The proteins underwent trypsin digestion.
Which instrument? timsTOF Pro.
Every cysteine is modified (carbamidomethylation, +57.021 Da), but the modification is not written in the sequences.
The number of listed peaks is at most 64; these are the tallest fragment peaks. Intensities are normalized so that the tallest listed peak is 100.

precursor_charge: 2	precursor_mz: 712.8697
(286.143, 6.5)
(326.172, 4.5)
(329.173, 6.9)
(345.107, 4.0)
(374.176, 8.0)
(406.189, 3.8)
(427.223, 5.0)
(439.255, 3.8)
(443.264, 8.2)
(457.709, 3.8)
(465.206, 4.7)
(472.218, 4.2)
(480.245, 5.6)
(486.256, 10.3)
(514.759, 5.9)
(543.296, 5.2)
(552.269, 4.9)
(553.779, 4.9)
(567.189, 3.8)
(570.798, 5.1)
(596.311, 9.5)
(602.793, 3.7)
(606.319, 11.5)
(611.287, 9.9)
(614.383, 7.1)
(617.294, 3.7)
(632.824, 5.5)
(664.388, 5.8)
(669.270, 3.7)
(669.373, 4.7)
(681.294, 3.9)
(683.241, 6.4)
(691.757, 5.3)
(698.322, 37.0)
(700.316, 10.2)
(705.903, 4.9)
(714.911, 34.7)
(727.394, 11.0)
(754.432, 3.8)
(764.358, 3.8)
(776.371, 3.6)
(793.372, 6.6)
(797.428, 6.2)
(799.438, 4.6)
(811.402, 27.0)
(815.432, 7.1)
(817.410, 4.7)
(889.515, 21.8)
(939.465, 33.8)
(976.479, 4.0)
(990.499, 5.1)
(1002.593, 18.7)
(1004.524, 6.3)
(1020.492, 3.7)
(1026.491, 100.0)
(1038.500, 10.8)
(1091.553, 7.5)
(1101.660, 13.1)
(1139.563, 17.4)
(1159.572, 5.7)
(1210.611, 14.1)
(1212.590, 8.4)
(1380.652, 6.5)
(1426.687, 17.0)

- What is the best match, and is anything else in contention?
  DVALSQISMFEGK, 0.90

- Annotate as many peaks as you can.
  1026.49 is y9, 698.32 is y6, 939.47 is y8, 811.40 is y7, 1139.56 is y10, 1210.61 is y11, 727.39 is b7, 486.26 is b5, 611.29 is y5, 596.31 is b6-H2O, 286.14 is b3, 480.25 is y4, 681.29 is y6-NH3

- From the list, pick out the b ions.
  b3, b5 and b7.

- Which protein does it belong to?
  1,3-beta-glucan synthase (L915_15595, W2ICI0), residues 1297 to 1309 (other genes whose proteins hold it: 6).

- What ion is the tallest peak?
  m/z: 1026.491 | Ion: y9 | Description: the last 9 residues (SQISMFEGK), charge 1+